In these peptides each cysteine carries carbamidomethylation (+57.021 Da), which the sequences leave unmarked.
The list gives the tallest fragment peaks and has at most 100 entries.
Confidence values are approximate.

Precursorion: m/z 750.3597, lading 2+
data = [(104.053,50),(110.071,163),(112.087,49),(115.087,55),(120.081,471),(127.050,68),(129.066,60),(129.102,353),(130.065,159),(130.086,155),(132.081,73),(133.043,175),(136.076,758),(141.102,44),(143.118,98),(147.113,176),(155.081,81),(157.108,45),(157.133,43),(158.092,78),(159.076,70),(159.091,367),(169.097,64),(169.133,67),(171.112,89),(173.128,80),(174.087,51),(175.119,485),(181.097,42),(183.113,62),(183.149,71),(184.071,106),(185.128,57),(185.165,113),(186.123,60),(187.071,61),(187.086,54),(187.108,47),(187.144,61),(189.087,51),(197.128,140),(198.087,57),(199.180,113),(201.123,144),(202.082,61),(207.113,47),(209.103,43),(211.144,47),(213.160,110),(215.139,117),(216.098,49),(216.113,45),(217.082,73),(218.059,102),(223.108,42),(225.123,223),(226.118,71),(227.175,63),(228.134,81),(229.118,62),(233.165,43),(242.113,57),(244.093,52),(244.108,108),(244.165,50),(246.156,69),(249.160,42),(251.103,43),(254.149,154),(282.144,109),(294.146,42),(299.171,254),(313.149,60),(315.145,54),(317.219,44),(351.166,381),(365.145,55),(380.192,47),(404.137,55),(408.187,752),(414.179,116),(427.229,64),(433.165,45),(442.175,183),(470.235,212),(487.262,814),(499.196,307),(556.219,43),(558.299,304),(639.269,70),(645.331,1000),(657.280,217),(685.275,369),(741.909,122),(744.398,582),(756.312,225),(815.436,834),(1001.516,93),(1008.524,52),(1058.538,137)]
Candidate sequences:
1) (pyro)-QLGCGWAVSAPGSAR [secure, 99%]
Molecular formula: C64H98N20O20S
Calculated monoisotopic mass: 1498.6987 Da
Neutral mass: 1498.705 Da
Ions assigned: 645.331 is y_7 | 815.436 is y_9 | 487.262 is y_5 | 744.398 is y_8 | 175.119 is y_1 | 685.275 is b_6 | 159.091 is Imm-W | 499.196 is b_5 | 558.299 is y_6 | 756.312 is b_7 | 225.123 is b_2 | 657.280 is a_6 | 470.235 is y_5-NH3 | 442.175 is b_4 | 133.043 is Imm-C(cam) | 254.149 is a_3 | 197.128 is a_2 | 1058.538 is y_11 | 414.179 is a_4 | 282.144 is b_3 | 244.108 is internal GW | 218.059 is internal GC | 143.118 is internal LG-CO | 1001.516 is y_10 | 171.112 is internal LG | 155.081 is internal PG | 158.092 is y_1-NH3 | 226.118 is internal APG | 159.076 is internal SA | 246.156 is y_2 | 169.097 is internal AP | 313.149 is internal SAPG | 198.087 is internal GSA-H2O | 242.113 is internal PGS | 404.137 is internal CGW | 315.145 is internal GWA | 216.098 is internal GSA | 112.087 is Imm-R-NH3 | 187.108 is internal VS | 207.113 is b_2-H2O | 216.113 is internal GW-CO | 157.108 is y_1-H2O | 141.102 is internal AP-CO

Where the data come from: The digest was prepared with trypsin. The fragmentation method was HCD, and the measurements were made on Q Exactive.